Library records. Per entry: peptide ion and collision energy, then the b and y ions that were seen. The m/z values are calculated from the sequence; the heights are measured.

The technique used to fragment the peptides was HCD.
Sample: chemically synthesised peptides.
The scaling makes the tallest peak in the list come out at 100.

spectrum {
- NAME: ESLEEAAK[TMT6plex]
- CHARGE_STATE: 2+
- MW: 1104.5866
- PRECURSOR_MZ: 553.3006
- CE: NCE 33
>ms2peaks
447.313: 100 "y2"
518.350: 93 "y3"
647.393: 86 "y4"
376.276: 74 "y1"
776.435: 42 "y5"
217.082: 21 "b2"
330.166: 9 "b3"
459.209: 6 "b4"
}

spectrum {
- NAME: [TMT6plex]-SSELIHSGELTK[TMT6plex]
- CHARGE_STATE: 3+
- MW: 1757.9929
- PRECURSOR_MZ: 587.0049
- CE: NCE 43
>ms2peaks
646.361: 100 "b4"
533.277: 93 "b3"
759.445: 39 "b5"
376.276: 32 "y1"
477.323: 28 "y2"
863.504: 22 "y6"
590.407: 16 "y3"
776.472: 16 "y5"
404.234: 8 "b2"
492.272: 6 "b7++"
317.202: 5 "b1"
448.756: 5 "b6++"
719.450: 4 "y4"
585.304: 3 "b9++"
1000.562: 3 "y7"
500.785: 2 "y7++"
520.782: 2 "b8++"
}

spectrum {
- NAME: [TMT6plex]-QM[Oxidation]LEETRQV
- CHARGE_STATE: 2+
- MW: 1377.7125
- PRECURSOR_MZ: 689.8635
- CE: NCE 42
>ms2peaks
503.294: 100 "y4"
358.229: 91 "b1"
632.336: 29 "y5"
402.246: 21 "y3"
874.463: 21 "y7"
505.264: 16 "b2"
761.379: 16 "y6"
747.391: 13 "b4"
246.145: 12 "y2"
618.348: 11 "b3"
876.433: 11 "b5"
567.295: 7 "b7++"
511.253: 5 "y8++"
118.086: 2 "y1"
977.481: 2 "b6"
}

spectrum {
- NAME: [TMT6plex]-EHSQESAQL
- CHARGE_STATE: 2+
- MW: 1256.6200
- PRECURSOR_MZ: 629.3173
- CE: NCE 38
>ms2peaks
420.706: 100 "b5++"
464.222: 98 "b6++"
496.272: 60 "b2"
356.185: 50 "b4++"
840.405: 44 "b5"
583.304: 40 "b3"
499.741: 35 "b7++"
998.474: 35 "b7"
711.362: 31 "b4"
927.437: 29 "b6"
359.213: 21 "b1"
260.160: 16 "y2"
450.215: 11 "y8++"
563.770: 10 "b8++"
132.102: 9 "y1"
}

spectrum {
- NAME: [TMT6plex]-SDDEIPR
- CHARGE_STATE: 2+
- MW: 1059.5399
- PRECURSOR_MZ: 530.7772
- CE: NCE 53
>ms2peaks
547.256: 100 "b3"
175.119: 48 "y1"
272.172: 35 "y2"
432.229: 31 "b2"
676.299: 18 "b4"
514.298: 13 "y4"
385.256: 12 "y3"
317.202: 10 "b1"
629.325: 5 "y5"
744.352: 1 "y6"
}

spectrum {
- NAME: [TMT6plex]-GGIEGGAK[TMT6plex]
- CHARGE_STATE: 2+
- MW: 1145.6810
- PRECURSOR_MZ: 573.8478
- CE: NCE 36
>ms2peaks
376.276: 100 "y1"
561.356: 95 "y4"
690.398: 85 "y5"
586.340: 75 "b4"
457.297: 59 "b3"
447.313: 27 "y2"
860.504: 25 "y7"
700.383: 22 "b6"
771.420: 21 "b7"
344.213: 19 "b2"
504.334: 17 "y3"
287.192: 16 "b1"
}

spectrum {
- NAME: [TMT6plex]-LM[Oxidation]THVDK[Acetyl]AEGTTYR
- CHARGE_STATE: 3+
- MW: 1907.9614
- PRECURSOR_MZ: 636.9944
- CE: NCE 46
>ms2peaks
175.119: 100 "y1"
343.254: 97 "b1"
597.299: 55 "y5"
490.290: 47 "b2"
797.379: 32 "y7"
591.337: 31 "b3"
967.484: 27 "y8"
338.182: 22 "y2"
726.342: 22 "y6"
1082.511: 19 "y9"
439.230: 12 "y3"
1181.580: 9 "y10"
728.396: 8 "b4"
364.702: 7 "b4++"
540.278: 7 "y4"
471.749: 5 "b6++"
556.802: 4 "b7++"
}

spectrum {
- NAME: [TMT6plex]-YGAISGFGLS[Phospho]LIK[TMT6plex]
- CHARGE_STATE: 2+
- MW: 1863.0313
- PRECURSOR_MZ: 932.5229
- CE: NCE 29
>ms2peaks
376.276: 100 "y1"
634.376: 63 "b4"
521.292: 45 "b3"
602.444: 42 "y3"
925.498: 32 "b7"
393.234: 30 "b1"
489.360: 25 "y2"
721.408: 23 "b5"
1095.604: 17 "b9"
778.430: 16 "b6"
982.520: 16 "b8"
450.255: 12 "b2"
1230.670: 11 "y9"
1488.770: 11 "b12"
939.548: 7 "y6"
}

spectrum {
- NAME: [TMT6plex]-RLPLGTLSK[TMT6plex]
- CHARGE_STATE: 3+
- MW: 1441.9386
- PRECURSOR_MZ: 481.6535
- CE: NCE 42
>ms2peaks
463.308: 100 "y2"
376.276: 34 "y1"
576.392: 26 "y3"
193.639: 24 "b1++"
386.271: 20 "b1"
734.461: 18 "y5"
434.284: 13 "b6++"
298.708: 9 "b3++"
383.760: 9 "b5++"
677.440: 7 "y4"
490.826: 6 "b7++"
867.561: 5 "b6"
250.181: 4 "b2++"
355.250: 4 "b4++"
499.355: 4 "b2"
534.342: 4 "b8++"
766.514: 4 "b5"
709.492: 3 "b4"
847.545: 3 "y6"
944.598: 3 "y7"
1067.677: 2 "b8"
232.158: 1 "y2++"
472.803: 1 "y7++"
596.408: 1 "b3"
980.645: 1 "b7"
1057.682: 1 "y8"
}

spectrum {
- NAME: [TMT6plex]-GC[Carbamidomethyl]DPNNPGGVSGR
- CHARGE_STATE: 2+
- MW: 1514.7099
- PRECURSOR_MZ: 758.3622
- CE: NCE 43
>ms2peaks
562.249: 100 "b3"
954.475: 87 "y10"
629.337: 25 "y7"
887.388: 16 "b6"
175.119: 15 "y1"
447.222: 13 "b2"
287.192: 11 "b1"
773.345: 11 "b5"
319.172: 6 "y3"
232.140: 5 "y2"
475.262: 5 "y5"
743.379: 5 "y8"
532.284: 4 "y6"
1098.484: 3 "b9"
418.241: 2 "y4"
659.302: 1 "b4"
857.422: 1 "y9"
}

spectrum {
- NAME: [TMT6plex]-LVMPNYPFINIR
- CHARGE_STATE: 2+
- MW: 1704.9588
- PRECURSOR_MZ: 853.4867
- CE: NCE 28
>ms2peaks
573.363: 100 "b3"
1133.610: 89 "y9"
442.323: 83 "b2"
343.254: 67 "b1"
1264.651: 38 "y10"
1363.719: 33 "y11"
947.522: 26 "b6"
759.451: 15 "y6"
175.119: 14 "y1"
784.459: 10 "b5"
922.515: 7 "y7"
1191.643: 6 "b8"
402.246: 4 "y3"
1304.727: 4 "b9"
1531.854: 4 "b11"
288.203: 3 "y2"
567.309: 3 "y9++"
632.829: 3 "y10++"
1036.557: 3 "y8"
515.330: 2 "y4"
1418.770: 2 "b10"
}

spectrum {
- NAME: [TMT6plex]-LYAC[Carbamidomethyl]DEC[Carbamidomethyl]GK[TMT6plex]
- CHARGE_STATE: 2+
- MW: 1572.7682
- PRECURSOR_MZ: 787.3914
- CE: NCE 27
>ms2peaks
852.412: 100 "b5"
722.370: 87 "y4"
343.254: 83 "b1"
1231.528: 66 "y8"
506.318: 64 "b2"
1068.465: 49 "y7"
593.328: 35 "y3"
577.355: 33 "b3"
997.428: 31 "y6"
376.276: 25 "y1"
433.297: 24 "y2"
737.385: 20 "b4"
837.397: 17 "y5"
981.455: 16 "b6"
}